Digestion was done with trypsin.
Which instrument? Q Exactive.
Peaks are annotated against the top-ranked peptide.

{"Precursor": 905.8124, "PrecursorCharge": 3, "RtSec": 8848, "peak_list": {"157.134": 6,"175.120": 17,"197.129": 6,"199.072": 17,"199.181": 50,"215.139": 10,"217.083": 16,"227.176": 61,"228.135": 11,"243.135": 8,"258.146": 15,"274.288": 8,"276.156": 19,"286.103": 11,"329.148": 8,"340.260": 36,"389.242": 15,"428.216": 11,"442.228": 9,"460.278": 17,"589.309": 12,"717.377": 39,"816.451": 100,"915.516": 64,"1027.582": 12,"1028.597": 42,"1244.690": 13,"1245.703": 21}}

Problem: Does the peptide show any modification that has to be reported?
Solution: No.

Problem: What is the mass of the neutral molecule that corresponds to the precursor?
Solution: 2714.415 Da; that is (m/z − 1.00728) times 3.

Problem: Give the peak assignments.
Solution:
199.072	internal-SE-H2O
199.181	a2
215.139	internal-EL-CO
217.083	internal-SE
227.176	b2
228.135	internal-VQ
243.135	internal-EL
258.146	y2-H2O
276.156	y2
329.148	internal-QEA
340.260	b3
389.242	y3
428.216	internal-VQEA
442.228	internal-QEAI
460.278	y4
717.377	y6
816.451	y7
915.516	y8
1027.582	b10
1028.597	y9
1244.690	y11

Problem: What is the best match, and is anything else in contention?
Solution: LLLLDEATSALDSESELVVQEAIEK
Confidence in the match: high

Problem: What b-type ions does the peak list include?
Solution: b2, b3 and b10.

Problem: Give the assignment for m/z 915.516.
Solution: Peak at m/z 915.516, assigned y8: the last 8 residues (VVQEAIEK), charge 1+.